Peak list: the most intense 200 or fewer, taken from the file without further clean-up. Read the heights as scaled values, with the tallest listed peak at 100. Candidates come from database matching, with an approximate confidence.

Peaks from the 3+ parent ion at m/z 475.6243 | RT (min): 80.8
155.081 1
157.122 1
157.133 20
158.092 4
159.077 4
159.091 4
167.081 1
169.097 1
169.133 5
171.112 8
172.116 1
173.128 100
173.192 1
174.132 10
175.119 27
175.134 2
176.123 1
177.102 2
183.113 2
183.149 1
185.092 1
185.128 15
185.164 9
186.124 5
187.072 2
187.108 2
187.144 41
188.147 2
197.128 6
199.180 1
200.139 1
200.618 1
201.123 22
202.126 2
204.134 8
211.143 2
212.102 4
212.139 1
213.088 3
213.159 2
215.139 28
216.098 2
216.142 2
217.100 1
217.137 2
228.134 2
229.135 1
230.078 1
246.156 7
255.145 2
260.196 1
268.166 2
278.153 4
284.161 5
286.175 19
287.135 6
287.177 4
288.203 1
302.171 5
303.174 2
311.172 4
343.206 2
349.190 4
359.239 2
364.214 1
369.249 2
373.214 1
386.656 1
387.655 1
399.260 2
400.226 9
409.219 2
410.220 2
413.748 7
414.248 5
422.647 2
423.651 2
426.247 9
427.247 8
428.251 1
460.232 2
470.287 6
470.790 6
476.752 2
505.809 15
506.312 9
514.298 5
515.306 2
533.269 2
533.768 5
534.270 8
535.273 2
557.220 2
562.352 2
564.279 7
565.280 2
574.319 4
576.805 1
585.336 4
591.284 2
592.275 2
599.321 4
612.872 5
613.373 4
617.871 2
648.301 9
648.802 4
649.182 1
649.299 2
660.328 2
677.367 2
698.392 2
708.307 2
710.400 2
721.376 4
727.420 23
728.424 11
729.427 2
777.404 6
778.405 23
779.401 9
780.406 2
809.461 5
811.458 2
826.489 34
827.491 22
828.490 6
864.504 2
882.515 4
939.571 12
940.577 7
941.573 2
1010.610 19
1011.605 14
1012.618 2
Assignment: SLTLAIVGRPNVGK (confident)
Mods: none
Formula: C63H113N19O18
Calculated mass: 1423.8511 Da
Precursor mass error: -0.0 ppm
Bonds covered: 8 of 13
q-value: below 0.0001
Species: Ruegeria pomeroyi
Order not shown by the fragments: S1-L2, G8-R9, P10-V12, G13-K14
Fragment matches: 204.134 [y2]; 514.298 [y5]; 727.420 [y7]; 364.214 [y7^2]; 826.489 [y8]; 413.748 [y8^2]; 939.571 [y9]; 470.287 [y9^2]; 1010.610 [y10]; 505.809 [y10^2]; 562.352 [y11^2]; 612.872 [y12^2]; 201.123 [b2]; 302.171 [b3]; 186.124 [y2-18]; 187.108 [y2-17]; 286.175 [y3-17]; 710.400 [y7-17]; 809.461 [y8-17]; 183.113 [b2-18]; 284.161 [b3-18]; 173.128 [a2]; 157.133 [internal LA-28]; 185.128 [internal LA]; 185.164 [internal IV-28]; 187.144 [internal LT-28]; 197.128 [internal LT-18]; 212.102 [internal PN]; 213.159 [internal IV]; 215.139 [internal LT]; 311.172 [internal PNV]; 399.260 [internal LTLA]; 174.132 [a2+i]; 175.134 [a2+2i]; 188.147 [internal LT-28+i]; 202.126 [b2+i]; 216.142 [internal LT+i]; 287.177 [y3-17+i]; 303.174 [b3+i]; 414.248 [y8^2+i]; 470.790 [y9^2+i]; 506.312 [y10^2+i]; 613.373 [y12^2+i]; 728.424 [y7+i]; 729.427 [y7+2i]; 827.491 [y8+i]; 828.490 [y8+2i]; 940.577 [y9+i]; 941.573 [y9+2i]; 1011.605 [y10+i]

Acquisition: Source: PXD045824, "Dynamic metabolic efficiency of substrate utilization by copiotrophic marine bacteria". Species in the dataset: Alteromonas macleodii and Ruegeria pomeroyi DSS-3. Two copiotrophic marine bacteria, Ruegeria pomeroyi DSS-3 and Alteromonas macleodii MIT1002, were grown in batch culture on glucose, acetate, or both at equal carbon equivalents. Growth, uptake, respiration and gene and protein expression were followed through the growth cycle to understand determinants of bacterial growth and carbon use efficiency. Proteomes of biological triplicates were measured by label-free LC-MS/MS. Sample conditions: strain: DSS-3; material: cells; medium: acetate. Protein cleavage by trypsin. For these measurements the instrument was Orbitrap Fusion.